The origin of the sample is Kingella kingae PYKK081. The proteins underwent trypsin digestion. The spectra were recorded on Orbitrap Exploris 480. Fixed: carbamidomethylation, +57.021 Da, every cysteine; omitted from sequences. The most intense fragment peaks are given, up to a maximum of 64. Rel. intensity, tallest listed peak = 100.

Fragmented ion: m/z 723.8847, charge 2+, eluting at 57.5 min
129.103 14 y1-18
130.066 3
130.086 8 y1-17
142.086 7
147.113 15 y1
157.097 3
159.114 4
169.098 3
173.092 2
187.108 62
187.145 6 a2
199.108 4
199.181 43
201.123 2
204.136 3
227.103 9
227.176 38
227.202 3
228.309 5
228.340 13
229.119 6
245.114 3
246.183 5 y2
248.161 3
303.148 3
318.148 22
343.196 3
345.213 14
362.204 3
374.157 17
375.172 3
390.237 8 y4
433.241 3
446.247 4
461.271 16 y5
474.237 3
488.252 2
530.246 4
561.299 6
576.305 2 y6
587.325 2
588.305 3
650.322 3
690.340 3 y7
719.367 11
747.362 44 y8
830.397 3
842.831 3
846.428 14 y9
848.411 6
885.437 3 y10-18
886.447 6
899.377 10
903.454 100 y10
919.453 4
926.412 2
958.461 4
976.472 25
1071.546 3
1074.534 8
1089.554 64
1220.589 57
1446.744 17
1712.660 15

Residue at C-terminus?
Lysine (K)

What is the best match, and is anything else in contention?
TLVMVGVGNDAGSVK (confidence 99%)

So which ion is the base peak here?
The signal at m/z 903.454 is annotated y10: the last 10 residues (GVGNDAGSVK), charge 1+.

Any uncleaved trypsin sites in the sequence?
The peptide contains none.

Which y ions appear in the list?
y1, y2, y4, y5, y6, y7, y8, y9 and y10.

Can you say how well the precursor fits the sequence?
The expected m/z is 723.8847, making the error 0.0 ppm.